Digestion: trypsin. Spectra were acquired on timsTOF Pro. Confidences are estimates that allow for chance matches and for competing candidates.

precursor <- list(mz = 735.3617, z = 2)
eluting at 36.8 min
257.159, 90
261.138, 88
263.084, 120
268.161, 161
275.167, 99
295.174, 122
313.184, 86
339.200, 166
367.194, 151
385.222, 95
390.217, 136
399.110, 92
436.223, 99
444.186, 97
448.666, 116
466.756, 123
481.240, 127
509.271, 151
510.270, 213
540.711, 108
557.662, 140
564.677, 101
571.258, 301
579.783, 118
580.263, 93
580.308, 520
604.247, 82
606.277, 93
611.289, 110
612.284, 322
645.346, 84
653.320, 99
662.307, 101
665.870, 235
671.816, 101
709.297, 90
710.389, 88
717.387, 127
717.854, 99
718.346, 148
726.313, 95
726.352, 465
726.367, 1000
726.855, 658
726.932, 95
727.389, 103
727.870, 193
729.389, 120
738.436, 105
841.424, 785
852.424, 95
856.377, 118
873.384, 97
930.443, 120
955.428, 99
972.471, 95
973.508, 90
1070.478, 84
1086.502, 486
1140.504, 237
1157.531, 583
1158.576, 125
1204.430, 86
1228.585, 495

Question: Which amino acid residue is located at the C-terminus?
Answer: Lysine (K)

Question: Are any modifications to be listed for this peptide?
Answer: No reportable modification.

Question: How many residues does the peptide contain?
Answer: Residues: 13.

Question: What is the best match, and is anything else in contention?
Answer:
- QLAANMNFASFQK - 99%

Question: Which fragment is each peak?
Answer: 275.167: y(2) | 509.271: y(4) | 580.308: y(5) | 727.389: y(6) | 841.424: y(7) | 972.471: y(8) | 1086.502: y(9) | 1157.531: y(10) | 1228.585: y(11) | 313.184: b(3) | 257.159: y(2)-H2O | 955.428: y(8)-NH3 | 1140.504: y(10)-NH3 | 606.277: y(11)-NH3 2+ | 295.174: b(3)-H2O | 367.194: b(4)-NH3 | 481.240: b(5)-NH3 | 611.289: b(6)-H2O | 612.284: b(6)-NH3 | 726.313: b(7)-NH3 | 873.384: b(8)-NH3 | 726.352: p-H2O 2+ | 726.855: p-NH3 2+

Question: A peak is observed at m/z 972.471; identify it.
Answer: The peak at m/z 972.471 is assigned to y(8), which represents the last 8 residues (MNFASFQK), charge 1+.